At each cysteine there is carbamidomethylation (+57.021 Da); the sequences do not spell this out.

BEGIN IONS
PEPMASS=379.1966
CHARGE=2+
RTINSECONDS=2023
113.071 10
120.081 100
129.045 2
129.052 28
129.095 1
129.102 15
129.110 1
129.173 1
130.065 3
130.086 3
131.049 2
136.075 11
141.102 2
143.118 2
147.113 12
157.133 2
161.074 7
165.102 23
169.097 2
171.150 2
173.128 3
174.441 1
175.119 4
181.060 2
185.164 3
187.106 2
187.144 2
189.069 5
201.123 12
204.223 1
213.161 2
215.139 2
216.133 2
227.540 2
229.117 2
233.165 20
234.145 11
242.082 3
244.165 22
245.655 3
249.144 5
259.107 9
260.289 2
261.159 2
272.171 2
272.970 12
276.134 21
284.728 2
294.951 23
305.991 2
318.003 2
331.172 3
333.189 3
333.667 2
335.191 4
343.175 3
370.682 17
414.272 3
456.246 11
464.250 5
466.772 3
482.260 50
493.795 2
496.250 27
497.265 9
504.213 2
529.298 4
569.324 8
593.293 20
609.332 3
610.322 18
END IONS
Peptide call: FQFTSK (99%)
Monoisotopic mass: 756.3806 Da
Taxon: Homo sapiens
Observed mass: 756.379 Da
Stretches of unproven order: none
What each peak is: Imm-F = 120.081, y1-H2O = 129.102, y1-NH3 = 130.086, y1 = 147.113, y2-H2O = 216.133, y2 = 234.145, b2-NH3 = 259.107, b2 = 276.134, y3 = 335.191, prec-NH3++ = 370.682, y4-H2O = 464.250, y4 = 482.260, y5-NH3 = 593.293, y5 = 610.322

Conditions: Source species: Homo sapiens. Enzyme used for proteolysis: trypsin. The experiment used HCD for fragmentation.